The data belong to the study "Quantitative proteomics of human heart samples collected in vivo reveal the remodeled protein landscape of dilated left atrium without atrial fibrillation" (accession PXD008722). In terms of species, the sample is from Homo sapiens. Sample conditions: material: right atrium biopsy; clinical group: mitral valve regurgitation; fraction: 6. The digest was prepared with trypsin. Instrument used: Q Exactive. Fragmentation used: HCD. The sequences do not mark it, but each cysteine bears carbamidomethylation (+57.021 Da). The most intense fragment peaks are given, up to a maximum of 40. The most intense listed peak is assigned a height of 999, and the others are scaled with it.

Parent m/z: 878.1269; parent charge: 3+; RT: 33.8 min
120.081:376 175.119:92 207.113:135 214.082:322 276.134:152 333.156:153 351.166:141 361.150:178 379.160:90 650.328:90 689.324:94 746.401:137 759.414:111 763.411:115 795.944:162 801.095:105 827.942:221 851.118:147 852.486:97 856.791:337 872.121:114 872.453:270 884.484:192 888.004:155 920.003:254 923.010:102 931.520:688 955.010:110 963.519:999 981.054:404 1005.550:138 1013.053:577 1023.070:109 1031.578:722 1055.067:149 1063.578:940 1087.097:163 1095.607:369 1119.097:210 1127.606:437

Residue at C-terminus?
R = arginine.

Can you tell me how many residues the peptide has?
Number of residues: 23.

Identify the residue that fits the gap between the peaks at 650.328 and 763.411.
The gap comes to 113.083. The residue that fits is leucine or isoleucine (L/I), residue mass 113.084.

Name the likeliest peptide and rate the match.
GSSFQTVSALHRENLNKLM(ox)TNLR [almost certain]

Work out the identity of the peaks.
mz,ion
120.081,imm F
175.119,y_1
214.082,b_3-H2O
276.134,int(FQ)
351.166,a_4
361.150,b_4-H2O
379.160,b_4
650.328,y_5
689.324,b_7-H2O
759.414,y_12^2
763.411,y_6
795.944,y_13-CH4SO^2
801.095,y_20^3
827.942,y_13^2
852.486,y_14-CH4SO^2
856.791,precursor-CH4SO^3
872.121,precursor-H2O^3
872.453,precursor-NH3^3
884.484,y_14^2
888.004,y_15-CH4SO^2
920.003,y_15^2
931.520,y_16-CH4SO^2
955.010,y_16-NH3^2
963.519,y_16^2
981.054,y_17-CH4SO^2
1005.550,y_8
1013.053,y_17^2
1031.578,y_18-CH4SO^2
1055.067,y_18-NH3^2
1063.578,y_18^2
1095.607,y_19-CH4SO^2
1119.097,y_19-NH3^2
1127.606,y_19^2